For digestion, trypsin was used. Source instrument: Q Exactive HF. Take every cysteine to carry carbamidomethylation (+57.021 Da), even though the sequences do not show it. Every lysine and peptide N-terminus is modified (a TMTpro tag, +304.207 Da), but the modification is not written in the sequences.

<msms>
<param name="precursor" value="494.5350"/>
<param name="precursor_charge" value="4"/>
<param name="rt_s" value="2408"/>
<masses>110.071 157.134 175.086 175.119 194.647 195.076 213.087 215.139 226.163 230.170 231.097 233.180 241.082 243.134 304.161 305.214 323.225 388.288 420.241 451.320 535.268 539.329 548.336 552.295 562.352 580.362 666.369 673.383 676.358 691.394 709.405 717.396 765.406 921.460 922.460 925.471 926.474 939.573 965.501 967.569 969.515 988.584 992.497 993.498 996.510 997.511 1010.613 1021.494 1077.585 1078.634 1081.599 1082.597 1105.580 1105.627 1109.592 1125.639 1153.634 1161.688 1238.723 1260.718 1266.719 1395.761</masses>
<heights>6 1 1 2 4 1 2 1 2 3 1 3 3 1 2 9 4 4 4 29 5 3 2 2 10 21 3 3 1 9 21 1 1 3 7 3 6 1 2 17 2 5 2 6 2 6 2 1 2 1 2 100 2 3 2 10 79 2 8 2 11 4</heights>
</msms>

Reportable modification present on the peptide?
No modification to report.

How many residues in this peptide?
Residue count: 9.

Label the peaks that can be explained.
y1 +K at 451.32 | y1++ at 226.16 | y2 +E at 580.36 | y3 +E at 709.41 | b1 +D at 420.24 | b2 +D at 535.27 | b3 +K at 967.57 | b4 +D at 1082.60 | b5 +A at 1153.63 | b6 +I at 1266.72 | b7 +E at 1395.76 | y2-H2O at 562.35 | y3-H2O at 691.39 | a3 at 939.57 | a5 at 1125.64 | a6 at 1238.72 | int. IE-CO at 215.14 | int. IE at 243.13 | int. DK at 548.34 | tag ion at 305.21

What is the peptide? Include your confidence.
DDKDAIEEK
Match confidence: 0.99

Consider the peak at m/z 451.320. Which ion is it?
The ion y1 accounts for m/z 451.320: the last residue (K), charge 1+.

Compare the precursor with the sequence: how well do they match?
Referenced to the computed m/z of 494.5346, the error is +0.9 ppm.

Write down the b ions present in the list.
b1, b2, b3, b4, b5, b6 and b7.